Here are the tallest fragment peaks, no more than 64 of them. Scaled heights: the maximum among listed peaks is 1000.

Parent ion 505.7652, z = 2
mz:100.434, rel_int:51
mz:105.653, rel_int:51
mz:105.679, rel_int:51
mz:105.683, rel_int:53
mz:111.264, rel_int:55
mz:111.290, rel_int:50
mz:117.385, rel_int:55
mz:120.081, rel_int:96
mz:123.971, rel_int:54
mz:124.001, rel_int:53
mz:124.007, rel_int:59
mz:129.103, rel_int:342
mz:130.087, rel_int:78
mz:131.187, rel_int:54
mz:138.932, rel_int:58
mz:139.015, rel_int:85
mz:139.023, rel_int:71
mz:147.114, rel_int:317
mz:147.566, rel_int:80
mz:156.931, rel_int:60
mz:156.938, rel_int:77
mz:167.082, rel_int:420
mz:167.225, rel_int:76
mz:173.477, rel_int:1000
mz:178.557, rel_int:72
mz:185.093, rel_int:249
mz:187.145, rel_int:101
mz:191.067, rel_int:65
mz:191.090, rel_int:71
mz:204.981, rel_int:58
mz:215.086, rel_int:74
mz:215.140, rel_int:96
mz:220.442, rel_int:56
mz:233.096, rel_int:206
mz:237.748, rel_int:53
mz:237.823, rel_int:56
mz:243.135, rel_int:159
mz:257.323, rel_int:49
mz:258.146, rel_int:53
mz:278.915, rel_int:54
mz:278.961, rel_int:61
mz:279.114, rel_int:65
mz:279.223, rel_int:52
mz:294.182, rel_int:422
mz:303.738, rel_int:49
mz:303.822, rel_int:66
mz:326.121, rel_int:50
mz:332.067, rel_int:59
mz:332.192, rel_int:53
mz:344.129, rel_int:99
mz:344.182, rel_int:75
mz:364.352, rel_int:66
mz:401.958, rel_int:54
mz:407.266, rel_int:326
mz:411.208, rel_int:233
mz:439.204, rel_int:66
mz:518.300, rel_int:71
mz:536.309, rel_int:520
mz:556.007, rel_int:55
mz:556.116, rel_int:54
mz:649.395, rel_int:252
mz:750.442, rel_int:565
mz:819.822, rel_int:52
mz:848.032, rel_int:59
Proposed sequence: EMTLELFK, probability 0.99
Calculated mass: 1009.5154 Da | Precursor mass error: +0.4 ppm | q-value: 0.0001
Fragment assignments: 120.081 Imm-F, 129.103 y1-H2O, 130.087 y1-NH3, 147.114 y1, 233.096 a2, 294.182 y2, 344.129 b3-H2O, 344.182 int. TLE, 407.266 y3, 518.300 y4-H2O, 536.309 y4, 649.395 y5, 750.442 y6

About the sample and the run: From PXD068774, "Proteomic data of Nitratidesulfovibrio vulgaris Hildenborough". Material from Nitratidesulfovibrio vulgaris str. Hildenborough was analysed. Recorded for this sample: strain: Hildenborough DSM 644; material: whole cell pellet; treatment: no sulfamethoxazole; dose: 0 µM; medium: hydrogen, acetate, sulfate; time: day 31, late stationary phase; extract: tryptic digest of crude extract. Protein digestion was performed with trypsin. The fragmentation method was HCD, and the measurements were made on Orbitrap Fusion.